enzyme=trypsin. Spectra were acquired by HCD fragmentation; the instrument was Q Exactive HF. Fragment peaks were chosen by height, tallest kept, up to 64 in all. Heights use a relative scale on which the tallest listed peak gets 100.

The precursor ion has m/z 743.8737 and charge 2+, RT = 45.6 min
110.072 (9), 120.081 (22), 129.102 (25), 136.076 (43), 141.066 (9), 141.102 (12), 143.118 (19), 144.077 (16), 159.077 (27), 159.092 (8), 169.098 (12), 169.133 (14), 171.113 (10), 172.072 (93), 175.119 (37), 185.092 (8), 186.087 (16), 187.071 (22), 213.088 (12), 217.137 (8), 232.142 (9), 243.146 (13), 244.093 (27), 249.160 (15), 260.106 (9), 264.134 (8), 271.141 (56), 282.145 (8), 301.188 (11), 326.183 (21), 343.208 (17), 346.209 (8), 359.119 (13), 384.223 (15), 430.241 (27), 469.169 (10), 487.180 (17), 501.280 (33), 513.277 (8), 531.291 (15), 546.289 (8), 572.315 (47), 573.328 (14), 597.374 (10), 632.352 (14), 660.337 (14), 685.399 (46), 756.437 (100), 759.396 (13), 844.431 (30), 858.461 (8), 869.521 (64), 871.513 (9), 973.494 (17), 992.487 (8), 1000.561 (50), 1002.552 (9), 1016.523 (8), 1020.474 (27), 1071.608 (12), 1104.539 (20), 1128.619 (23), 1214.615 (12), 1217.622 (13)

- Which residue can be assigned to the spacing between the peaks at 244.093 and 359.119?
  Taking the difference yields 115.026, in agreement with asparagine (N) with deamidation, residue mass 115.027.

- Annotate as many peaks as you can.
    756.437 y8
  869.521 y9
  1000.561 y10
  572.315 y6
  685.399 y7
  175.119 y1
  501.280 y5
  430.241 y4
  244.093 b3
  159.077 a2
  1128.619 y12
  187.071 b2
  326.183 y3-NH3
  343.208 y3
  487.180 b6
  359.119 b4
  1071.608 y11
  141.102 int(PA-CO)
  169.098 int(PA)
  469.169 b6-H2O
  260.106 int(GAM)
  185.092 int(SP)

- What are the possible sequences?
  DAGN[Deamidated]GAMIALAASPAR 99%

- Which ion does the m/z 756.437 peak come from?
  The signal at m/z 756.437 corresponds to y8, namely the last 8 residues (ALAASPAR), charge 1+.

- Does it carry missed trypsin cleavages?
  Missed sites: 0.

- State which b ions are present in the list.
  b2, b3, b4 and b6.